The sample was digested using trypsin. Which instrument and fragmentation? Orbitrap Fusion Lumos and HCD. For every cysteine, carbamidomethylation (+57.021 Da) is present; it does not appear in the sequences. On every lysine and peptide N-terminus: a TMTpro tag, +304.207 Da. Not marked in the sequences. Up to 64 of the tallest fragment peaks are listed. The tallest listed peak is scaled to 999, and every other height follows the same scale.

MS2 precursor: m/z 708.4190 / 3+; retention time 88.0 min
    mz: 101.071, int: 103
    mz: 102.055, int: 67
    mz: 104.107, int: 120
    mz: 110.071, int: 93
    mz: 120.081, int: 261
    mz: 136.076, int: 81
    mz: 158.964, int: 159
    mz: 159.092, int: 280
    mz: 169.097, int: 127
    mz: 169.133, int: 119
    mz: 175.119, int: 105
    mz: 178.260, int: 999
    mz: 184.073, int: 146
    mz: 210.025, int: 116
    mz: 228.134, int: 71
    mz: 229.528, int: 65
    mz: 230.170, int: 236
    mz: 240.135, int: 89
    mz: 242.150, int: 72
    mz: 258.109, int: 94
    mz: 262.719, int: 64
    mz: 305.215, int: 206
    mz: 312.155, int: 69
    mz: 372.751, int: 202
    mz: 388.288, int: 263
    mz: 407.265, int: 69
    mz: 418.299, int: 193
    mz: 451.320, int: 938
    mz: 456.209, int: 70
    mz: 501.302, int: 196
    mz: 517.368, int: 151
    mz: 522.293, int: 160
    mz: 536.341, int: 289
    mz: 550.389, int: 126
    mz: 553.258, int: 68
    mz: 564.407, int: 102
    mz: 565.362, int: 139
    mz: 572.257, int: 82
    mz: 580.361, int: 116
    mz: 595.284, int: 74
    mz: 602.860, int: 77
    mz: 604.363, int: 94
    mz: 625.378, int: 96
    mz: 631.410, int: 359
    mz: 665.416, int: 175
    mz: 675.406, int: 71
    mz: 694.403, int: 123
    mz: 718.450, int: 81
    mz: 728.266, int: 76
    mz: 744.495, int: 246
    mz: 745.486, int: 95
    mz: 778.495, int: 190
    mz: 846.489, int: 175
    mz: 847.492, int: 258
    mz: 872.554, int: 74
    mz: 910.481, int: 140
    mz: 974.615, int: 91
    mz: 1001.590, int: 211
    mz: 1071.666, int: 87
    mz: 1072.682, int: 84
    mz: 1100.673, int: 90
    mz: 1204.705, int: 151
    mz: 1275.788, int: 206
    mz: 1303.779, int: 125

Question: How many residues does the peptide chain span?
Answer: Peptide length = 13 residues.

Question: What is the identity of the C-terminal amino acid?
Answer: It is lysine (K).

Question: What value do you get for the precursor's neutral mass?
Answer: Multiplying (m/z − 1.00728) by 3 gives a neutral mass of 2122.235 Da.

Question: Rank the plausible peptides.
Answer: IVNLQEVLSENEK [90%]

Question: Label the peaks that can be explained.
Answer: 451.320 is y1; 580.361 is y2; 694.403 is y3; 910.481 is y5; 418.299 is b1; 517.368 is b2; 631.410 is b3; 744.495 is b4; 872.554 is b5; 1001.590 is b6; 1100.673 is b7; 101.071 is Imm-Q; 102.055 is Imm-E; 305.215 is whole tag

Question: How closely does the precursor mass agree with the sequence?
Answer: Error in ppm: +10.4 (calculated m/z 708.4116).

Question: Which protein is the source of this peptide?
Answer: Structural maintenance of chromosomes protein 2 (Smc2, Q8CG48), residues 260 to 272.

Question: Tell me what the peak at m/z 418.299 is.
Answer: m/z: 418.299 | Ion: b1 | Description: the first residue (I), charge 1+

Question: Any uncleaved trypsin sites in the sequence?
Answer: Zero missed sites.